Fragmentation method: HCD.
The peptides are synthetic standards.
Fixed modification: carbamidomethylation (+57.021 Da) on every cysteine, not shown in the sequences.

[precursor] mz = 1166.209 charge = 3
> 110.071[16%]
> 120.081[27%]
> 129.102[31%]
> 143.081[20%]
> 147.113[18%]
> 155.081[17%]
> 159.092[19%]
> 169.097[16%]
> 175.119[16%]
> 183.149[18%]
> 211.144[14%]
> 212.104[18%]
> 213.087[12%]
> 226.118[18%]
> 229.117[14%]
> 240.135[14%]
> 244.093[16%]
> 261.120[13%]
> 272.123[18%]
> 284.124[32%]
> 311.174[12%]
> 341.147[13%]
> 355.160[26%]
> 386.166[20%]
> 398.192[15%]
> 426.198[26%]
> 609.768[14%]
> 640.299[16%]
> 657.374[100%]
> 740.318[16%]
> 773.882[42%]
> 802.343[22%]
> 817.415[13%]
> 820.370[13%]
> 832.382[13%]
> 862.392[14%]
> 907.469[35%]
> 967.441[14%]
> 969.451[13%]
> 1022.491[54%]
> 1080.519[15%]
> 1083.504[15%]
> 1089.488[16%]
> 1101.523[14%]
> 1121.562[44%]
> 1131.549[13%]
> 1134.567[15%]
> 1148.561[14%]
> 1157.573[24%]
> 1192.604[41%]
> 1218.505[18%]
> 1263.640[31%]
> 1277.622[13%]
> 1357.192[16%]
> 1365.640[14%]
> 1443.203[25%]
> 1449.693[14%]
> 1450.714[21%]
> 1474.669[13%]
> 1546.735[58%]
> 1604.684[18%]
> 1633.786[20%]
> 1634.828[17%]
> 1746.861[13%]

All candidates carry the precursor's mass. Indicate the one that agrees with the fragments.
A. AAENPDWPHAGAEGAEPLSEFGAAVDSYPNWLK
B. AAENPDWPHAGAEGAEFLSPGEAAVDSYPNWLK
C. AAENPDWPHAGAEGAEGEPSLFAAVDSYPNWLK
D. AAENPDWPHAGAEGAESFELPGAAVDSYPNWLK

B

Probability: 0.99
Assignments:
* 110.071 = imm. H
* 120.081 = imm. F
* 129.102 = y1-H2O
* 143.081 = b2
* 147.113 = y1
* 155.081 = internal PG
* 159.092 = imm. W
* 212.104 = internal NP
* 213.087 = internal PD
* 244.093 = internal EN
* 272.123 = b3
* 284.124 = internal PGE
* 341.147 = internal ENP
* 355.160 = internal PGEA
* 386.166 = b4
* 426.198 = internal PGEAA
* 657.374 = y5
* 773.882 = y14++
* 802.343 = b16++
* 907.469 = y7
* 1022.491 = y8
* 1089.488 = b10
* 1121.562 = y9
* 1131.549 = y21-H2O++
* 1192.604 = y10
* 1263.640 = y11
* 1449.693 = y13
* 1546.735 = y14
* 1633.786 = y15
* 1746.861 = y16